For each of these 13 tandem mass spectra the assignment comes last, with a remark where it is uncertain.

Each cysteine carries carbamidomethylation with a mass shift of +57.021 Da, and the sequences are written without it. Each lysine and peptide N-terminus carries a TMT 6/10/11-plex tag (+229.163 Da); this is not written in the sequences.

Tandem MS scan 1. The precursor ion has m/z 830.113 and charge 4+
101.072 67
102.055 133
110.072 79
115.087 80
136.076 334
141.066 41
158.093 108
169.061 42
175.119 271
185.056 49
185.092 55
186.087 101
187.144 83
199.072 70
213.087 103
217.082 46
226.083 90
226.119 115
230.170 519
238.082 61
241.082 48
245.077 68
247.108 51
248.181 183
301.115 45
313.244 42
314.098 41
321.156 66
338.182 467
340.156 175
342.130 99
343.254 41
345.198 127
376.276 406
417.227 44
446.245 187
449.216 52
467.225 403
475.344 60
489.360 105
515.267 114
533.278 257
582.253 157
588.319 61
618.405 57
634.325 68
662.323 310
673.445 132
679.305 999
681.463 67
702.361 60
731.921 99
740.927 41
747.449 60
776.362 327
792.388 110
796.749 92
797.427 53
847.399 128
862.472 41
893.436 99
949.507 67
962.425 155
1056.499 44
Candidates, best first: unknown

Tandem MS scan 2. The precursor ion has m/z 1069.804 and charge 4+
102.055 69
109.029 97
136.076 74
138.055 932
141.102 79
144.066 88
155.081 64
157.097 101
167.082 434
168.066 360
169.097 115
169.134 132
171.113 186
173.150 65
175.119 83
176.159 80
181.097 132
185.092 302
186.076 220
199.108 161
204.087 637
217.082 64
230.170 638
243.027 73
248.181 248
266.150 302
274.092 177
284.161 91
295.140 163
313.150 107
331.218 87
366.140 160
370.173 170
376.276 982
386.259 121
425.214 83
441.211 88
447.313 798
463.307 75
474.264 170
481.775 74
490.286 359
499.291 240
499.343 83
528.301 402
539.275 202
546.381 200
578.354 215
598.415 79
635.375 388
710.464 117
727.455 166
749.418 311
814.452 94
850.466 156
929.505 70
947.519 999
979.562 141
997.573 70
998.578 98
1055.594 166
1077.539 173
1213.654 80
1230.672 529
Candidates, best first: no confident match

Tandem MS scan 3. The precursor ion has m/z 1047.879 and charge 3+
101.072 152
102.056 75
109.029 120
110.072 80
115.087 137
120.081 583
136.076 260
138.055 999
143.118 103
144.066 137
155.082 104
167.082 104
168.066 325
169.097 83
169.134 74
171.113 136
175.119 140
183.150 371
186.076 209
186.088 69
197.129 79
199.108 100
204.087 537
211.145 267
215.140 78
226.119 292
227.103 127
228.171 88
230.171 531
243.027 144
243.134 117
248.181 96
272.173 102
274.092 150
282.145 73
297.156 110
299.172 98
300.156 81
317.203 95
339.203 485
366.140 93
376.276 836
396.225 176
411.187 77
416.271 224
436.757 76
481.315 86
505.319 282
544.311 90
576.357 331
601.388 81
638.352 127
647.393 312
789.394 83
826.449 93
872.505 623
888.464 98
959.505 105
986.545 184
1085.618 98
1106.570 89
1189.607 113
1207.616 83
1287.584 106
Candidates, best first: not identified

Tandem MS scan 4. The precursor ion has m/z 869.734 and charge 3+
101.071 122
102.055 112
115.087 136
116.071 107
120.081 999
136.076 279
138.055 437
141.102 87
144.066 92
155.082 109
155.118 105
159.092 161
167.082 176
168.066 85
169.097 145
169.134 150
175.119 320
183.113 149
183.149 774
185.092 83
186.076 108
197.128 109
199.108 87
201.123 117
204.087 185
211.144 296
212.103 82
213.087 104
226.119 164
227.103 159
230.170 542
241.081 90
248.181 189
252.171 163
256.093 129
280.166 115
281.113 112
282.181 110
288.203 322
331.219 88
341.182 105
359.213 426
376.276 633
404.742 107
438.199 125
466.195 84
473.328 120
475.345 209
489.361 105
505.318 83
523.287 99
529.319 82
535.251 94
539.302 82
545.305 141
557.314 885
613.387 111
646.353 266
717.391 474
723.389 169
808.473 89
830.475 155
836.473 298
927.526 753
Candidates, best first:
1. EPTPS[Phospho]IAS[Phospho]DIS[Phospho]LPIATQELR 95%
Share of listed intensity explained: 39%; Cleavages seen: 9 of 19; Order not shown by the fragments: P2-T3, P4-L12, Q17-E18
Peak labels:
| m/z | ion |
|---|---|
| 175.119 | y1 |
| 288.203 | y2 |
| 545.305 | y4 |
| 646.353 | y5 |
| 717.391 | y6 |
| 830.475 | y7 |
| 927.526 | y8 |
| 359.213 | b1 |
| 557.314 | b3 |
| 539.302 | b3-H2O |
| 723.389 | b5-H3PO4 |
| 836.473 | b6-H3PO4 |
| 331.219 | a1 |
| 529.319 | a3 |
| 282.181 | internal PIA |
| 101.071 | imm(Q) |
| 102.055 | imm(E) |
| 230.170 | intact tag |

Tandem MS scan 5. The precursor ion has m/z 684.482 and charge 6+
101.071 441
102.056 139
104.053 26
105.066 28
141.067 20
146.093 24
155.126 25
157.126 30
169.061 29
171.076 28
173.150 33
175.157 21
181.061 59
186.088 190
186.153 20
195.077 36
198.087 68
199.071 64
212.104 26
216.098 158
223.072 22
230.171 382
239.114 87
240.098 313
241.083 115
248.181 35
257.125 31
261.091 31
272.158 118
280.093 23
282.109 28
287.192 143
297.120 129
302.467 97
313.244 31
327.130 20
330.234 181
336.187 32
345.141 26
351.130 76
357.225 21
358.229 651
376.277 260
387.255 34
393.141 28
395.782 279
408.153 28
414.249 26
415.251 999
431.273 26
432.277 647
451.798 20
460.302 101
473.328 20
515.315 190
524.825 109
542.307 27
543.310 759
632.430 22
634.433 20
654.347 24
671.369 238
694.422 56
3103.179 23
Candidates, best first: unassigned

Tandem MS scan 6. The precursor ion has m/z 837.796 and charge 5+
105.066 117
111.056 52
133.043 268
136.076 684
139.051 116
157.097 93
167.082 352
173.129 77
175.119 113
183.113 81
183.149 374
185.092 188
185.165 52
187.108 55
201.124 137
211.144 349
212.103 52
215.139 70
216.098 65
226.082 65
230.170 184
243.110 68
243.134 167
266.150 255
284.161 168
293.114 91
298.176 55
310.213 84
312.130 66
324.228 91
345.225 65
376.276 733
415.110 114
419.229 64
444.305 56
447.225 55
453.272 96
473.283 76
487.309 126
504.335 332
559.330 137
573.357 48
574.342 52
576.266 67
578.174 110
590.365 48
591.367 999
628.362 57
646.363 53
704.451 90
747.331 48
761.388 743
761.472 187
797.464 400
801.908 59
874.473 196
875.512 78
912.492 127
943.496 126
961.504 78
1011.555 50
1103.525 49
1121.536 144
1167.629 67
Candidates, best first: no reliable match

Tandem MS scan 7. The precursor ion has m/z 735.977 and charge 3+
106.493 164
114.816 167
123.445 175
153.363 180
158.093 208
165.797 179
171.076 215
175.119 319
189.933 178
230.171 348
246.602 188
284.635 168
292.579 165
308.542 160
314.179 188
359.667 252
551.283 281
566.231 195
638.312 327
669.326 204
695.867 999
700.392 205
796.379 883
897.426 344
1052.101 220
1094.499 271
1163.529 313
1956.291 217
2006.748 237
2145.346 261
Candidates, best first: not identified

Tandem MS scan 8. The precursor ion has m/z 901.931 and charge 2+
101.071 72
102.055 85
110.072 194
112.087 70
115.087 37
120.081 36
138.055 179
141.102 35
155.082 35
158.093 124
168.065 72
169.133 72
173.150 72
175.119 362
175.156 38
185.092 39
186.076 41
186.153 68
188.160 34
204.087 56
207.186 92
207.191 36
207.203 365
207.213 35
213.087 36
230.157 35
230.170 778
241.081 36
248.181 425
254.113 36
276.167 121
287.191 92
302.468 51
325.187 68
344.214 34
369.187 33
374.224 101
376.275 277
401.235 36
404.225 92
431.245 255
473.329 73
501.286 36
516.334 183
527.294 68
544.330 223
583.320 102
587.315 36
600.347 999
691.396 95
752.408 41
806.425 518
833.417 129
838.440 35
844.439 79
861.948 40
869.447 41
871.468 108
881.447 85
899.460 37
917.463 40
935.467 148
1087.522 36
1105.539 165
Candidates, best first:
1. GSGIFDEST[Phospho]PVQTR 80%
2. GSGIFDES[Phospho]TPVQTR 20%
The peaks do not settle the modification site.
Peak labels, taking the likeliest candidate:
| m/z | ion |
|---|---|
| 175.119 | y1 |
| 276.167 | y2 |
| 404.225 | y3 |
| 600.347 | y5 |
| 287.191 | b1 |
| 374.224 | b2 |
| 431.245 | b3 |
| 544.330 | b4 |
| 691.396 | b5 |
| 806.425 | b6 |
| 935.467 | b7 |
| 158.093 | y1-NH3 |
| 583.320 | y5-NH3 |
| 899.460 | y8-H3PO4 |
| 917.463 | b7-H2O |
| 1105.539 | b9-H3PO4 |
| 516.334 | a4 |
| 325.187 | internal PVQ |
| 101.071 | imm(Q) |
| 102.055 | imm(E) |
| 112.087 | imm(R-NH3) |
| 120.081 | imm(F) |
| 230.170 | intact tag |

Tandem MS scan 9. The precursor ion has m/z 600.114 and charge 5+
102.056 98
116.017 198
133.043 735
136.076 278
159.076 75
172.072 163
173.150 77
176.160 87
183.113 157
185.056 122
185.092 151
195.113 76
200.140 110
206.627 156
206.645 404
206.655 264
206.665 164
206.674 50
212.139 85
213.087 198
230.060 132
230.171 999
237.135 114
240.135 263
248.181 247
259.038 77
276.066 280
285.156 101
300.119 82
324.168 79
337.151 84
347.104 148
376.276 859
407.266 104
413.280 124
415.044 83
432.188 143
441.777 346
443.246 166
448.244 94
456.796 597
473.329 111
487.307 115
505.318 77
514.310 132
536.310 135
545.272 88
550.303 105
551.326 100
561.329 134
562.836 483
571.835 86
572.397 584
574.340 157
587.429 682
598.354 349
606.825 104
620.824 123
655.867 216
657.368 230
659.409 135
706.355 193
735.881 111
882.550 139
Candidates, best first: no confident match

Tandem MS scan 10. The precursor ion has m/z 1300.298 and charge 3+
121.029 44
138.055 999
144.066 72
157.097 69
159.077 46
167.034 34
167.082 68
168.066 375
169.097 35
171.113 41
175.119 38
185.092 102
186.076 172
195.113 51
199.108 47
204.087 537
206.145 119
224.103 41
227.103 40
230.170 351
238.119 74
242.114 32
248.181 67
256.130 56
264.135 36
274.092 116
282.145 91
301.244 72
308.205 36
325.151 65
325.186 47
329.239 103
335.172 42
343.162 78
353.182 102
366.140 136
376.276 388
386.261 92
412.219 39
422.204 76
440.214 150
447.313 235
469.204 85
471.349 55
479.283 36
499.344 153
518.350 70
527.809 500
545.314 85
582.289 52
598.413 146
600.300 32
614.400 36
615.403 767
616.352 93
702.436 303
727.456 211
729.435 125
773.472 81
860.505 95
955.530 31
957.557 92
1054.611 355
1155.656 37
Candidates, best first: no reliable match

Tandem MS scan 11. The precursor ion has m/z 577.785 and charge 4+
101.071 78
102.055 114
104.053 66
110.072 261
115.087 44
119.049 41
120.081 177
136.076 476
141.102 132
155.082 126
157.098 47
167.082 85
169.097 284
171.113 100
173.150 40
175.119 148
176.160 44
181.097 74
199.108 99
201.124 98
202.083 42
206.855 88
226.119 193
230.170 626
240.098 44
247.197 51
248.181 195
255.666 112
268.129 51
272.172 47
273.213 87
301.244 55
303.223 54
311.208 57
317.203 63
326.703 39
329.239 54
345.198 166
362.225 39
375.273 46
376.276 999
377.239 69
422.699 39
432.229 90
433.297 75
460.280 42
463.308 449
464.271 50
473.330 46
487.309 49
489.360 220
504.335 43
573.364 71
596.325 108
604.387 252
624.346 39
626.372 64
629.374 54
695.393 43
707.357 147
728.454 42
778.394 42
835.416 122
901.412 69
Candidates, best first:
1. FSDQAGPAIPTSNS[Phospho]YSK 70%
2. FSDQAGPAIPTS[Phospho]NSYSK 20%
3. FSDQAGPAIPT[Phospho]SNSYSK 10%
The peaks do not settle the modification site.
Peak labels, taking the likeliest candidate:
| m/z | ion |
|---|---|
| 376.276 | y1 |
| 463.308 | y2 |
| 626.372 | y3 |
| 377.239 | b1 |
| 464.271 | b2 |
| 707.357 | b4 |
| 778.394 | b5 |
| 835.416 | b6 |
| 695.393 | y4-H3PO4 |
| 226.119 | internal AGP |
| 101.071 | imm(Q) |
| 120.081 | imm(F) |
| 136.076 | imm(Y) |
| 230.170 | intact tag |

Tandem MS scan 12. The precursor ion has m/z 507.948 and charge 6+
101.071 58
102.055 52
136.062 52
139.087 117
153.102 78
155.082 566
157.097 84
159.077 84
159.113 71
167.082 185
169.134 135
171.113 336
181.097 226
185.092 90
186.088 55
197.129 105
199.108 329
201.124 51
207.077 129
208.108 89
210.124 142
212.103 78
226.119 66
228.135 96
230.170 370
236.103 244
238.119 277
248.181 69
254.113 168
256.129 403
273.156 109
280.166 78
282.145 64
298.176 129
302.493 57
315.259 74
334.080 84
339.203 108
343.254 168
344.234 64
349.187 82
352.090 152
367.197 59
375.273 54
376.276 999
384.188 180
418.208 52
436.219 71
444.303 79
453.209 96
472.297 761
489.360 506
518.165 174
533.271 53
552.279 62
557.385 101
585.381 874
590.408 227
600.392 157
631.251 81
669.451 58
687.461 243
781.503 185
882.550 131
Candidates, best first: no reliable match

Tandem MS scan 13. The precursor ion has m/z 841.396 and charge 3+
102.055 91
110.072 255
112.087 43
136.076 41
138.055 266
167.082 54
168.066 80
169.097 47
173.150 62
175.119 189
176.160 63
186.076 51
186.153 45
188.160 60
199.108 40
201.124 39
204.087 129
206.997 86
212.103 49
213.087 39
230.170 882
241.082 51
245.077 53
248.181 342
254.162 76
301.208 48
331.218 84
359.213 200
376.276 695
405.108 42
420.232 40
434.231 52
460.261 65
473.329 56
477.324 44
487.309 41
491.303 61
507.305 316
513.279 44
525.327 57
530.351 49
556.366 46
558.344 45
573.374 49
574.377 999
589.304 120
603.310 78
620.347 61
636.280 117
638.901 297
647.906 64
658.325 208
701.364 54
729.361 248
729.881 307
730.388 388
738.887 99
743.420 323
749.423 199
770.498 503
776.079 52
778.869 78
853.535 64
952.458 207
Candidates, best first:
1. ETES[Phospho]APGS[Phospho]PRAVT[Phospho]PVPTK 99%
Share of listed intensity explained: 48%; Cleavages seen: 7 of 17; Order not shown by the fragments: S4-T13, P14-V15
Peak labels:
| m/z | ion |
|---|---|
| 376.276 | y1 |
| 477.324 | y2 |
| 574.377 | y3 |
| 770.498 | y5 |
| 359.213 | b1 |
| 460.261 | b2 |
| 589.304 | b3 |
| 556.366 | y3-H2O |
| 853.535 | y6-H3PO4 |
| 638.901 | y10-H3PO4++ |
| 658.325 | b4-H3PO4 |
| 729.361 | b5-H3PO4 |
| 331.218 | a1 |
| 102.055 | imm(E) |
| 112.087 | imm(R-NH3) |
| 230.170 | intact tag |

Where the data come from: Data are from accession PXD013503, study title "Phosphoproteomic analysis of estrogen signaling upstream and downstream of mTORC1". The sample under study is from Homo sapiens. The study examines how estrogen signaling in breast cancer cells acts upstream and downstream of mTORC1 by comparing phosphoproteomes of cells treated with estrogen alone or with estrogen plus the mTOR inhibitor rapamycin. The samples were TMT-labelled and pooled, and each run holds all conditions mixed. MS/MS acquired on Q Exactive.